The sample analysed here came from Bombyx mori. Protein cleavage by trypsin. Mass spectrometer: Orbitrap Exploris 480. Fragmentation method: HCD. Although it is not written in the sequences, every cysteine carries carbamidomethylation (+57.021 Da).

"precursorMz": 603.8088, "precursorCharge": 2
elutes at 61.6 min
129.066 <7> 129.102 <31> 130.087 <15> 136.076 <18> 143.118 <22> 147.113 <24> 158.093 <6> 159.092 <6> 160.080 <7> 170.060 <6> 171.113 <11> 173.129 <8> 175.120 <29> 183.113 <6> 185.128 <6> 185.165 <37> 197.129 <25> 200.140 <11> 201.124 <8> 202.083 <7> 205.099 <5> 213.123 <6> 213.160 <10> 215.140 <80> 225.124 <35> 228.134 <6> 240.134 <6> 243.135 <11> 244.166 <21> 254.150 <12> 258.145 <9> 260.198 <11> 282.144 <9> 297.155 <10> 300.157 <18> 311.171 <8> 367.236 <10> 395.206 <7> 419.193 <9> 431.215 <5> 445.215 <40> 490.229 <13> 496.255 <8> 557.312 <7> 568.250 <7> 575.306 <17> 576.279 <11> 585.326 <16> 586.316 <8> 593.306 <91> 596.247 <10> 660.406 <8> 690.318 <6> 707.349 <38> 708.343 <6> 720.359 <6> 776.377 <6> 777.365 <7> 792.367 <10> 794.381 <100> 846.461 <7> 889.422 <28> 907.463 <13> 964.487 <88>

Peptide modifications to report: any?
No, none to report.

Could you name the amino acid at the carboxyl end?
R, that is, arginine.

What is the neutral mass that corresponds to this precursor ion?
Mass (neutral) 1205.603 Da, computed as (m/z − 1.00728) × 2.

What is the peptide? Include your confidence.
ELGLSNPTGYR (confidence 99%)

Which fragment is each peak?
| m/z | ion |
|---|---|
| 136.076 | Y immonium |
| 143.118 | internal LG-CO |
| 158.093 | y1-NH3+ |
| 171.113 | internal LG |
| 173.129 | internal LS-CO |
| 175.120 | y1+ |
| 183.113 | internal LS-H2O |
| 201.124 | internal LS |
| 202.083 | internal SN |
| 215.140 | a2+ |
| 225.124 | b2-H2O+ |
| 240.134 | internal GLS-H2O |
| 243.135 | b2+ |
| 258.145 | internal GLS |
| 282.144 | b3-H2O+ |
| 297.155 | y5++ |
| 300.157 | b3+ |
| 395.206 | y3+ |
| 419.193 | internal PTGY |
| 496.255 | y4+ |
| 576.279 | y5-NH3+ |
| 593.306 | y5+ |
| 690.318 | y6-NH3+ |
| 707.349 | y6+ |
| 776.377 | y7-H2O+ |
| 794.381 | y7+ |
| 907.463 | y8+ |
| 964.487 | y9+ |

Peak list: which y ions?
y1, y3, y4, y5, y6, y7, y8 and y9.

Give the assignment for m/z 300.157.
Ion: b3+. m/z: 300.157. Corresponds to the first 3 residues (ELG), charge 1+.

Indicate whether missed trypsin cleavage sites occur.
Missed cleavages: none.

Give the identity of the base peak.
The m/z 794.381 peak is y7+, meaning the last 7 residues (SNPTGYR), charge 1+.